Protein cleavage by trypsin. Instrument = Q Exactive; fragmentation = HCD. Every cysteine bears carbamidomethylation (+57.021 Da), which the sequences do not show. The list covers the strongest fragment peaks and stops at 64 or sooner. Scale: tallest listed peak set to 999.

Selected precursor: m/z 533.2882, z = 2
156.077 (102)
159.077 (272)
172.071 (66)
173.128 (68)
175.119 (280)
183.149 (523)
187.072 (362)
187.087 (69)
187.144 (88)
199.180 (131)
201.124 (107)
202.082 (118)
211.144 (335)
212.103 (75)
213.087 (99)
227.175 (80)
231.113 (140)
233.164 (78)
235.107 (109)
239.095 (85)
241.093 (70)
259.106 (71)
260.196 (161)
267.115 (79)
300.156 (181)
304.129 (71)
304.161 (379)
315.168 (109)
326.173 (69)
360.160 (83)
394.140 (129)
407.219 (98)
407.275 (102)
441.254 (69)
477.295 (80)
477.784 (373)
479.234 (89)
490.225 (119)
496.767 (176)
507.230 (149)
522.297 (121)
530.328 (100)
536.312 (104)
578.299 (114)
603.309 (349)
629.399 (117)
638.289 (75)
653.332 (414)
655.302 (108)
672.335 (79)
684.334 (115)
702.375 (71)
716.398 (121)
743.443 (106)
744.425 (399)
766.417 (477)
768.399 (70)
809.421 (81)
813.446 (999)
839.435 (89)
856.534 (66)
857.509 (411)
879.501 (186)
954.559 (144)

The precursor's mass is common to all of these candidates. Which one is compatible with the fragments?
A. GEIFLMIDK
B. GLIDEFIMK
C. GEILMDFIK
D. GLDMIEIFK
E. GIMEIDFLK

Final answer: C, GEILMDFIK. Series b and y, matched ions: 4 for A, 0 for B, 7 for C, 1 for D and 2 for E.

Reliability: 0.98
Fragment assignments: 260.196 [y(2)], 522.297 [y(4)], 653.332 [y(5)], 766.417 [y(6)], 879.501 [y(7)], 187.072 [b(2)], 300.156 [b(3)], 159.077 [a(2)], 360.160 [internal LMD], 394.140 [internal MDF], 507.230 [internal LMDF]